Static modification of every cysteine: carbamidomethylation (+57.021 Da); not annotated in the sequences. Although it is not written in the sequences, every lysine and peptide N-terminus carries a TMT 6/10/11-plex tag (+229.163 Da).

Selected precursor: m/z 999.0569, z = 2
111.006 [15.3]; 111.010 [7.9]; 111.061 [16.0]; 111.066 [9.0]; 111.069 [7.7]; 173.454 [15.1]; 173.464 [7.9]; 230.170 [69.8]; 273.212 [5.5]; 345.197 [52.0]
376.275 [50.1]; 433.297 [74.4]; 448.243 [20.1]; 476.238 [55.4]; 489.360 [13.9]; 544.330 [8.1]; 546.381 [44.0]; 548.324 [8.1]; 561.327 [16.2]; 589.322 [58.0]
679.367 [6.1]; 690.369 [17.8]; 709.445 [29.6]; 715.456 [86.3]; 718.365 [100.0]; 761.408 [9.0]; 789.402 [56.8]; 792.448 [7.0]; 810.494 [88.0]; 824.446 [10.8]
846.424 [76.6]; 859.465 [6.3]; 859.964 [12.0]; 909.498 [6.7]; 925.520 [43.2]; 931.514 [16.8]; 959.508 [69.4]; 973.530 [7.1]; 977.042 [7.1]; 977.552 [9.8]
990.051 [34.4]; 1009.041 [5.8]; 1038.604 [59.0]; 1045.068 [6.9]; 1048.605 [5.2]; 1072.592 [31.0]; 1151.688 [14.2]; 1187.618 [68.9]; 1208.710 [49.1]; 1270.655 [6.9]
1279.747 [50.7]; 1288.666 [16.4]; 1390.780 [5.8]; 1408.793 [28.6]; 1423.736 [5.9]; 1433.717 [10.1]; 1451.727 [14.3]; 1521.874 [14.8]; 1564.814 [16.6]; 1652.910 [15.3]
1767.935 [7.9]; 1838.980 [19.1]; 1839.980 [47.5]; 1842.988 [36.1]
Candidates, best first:
1. DMLEAGILDTYLGK | 99%
Mods: only the fixed ones | Formula: C84[13C]8H151N17[15N]2O27S | Bonds covered: 13 of 13 | From protein: T-complex protein 1 subunit theta (CCT8, P50990) | Order not fixed by the main ion series: none
Identified fragments: y1 (376.275); y2 (433.297); y3 (546.381); y4 (709.445); y5 (810.494); y6 (925.520); y7 (1038.604); y8 (1151.688); y9 (1208.710); y10 (1279.747); y11 (1408.793); y12 (1521.874); y13 (1652.910); b1 (345.197); b2 (476.238); b3 (589.322); b4 (718.365); b5 (789.402); b6 (846.424); b7 (959.508); b8 (1072.592); b9 (1187.618); b10 (1288.666); b11 (1451.727); b12 (1564.814); y11-H2O (1390.780); b10-H2O (1270.655); b11-H2O (1433.717); a2 (448.243); a3 (561.327); a4 (690.369); a5 (761.408); a7 (931.514); a11 (1423.736); parent-H2O^2+ (990.051); tag ion (230.170)

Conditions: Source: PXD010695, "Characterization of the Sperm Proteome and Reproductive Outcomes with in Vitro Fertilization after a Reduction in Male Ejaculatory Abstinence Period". Species of origin: Homo sapiens. Sample details: material: sperm from semen; clinical group: normal. The digestion used trypsin. Spectra from Orbitrap Fusion, fragmentation method HCD.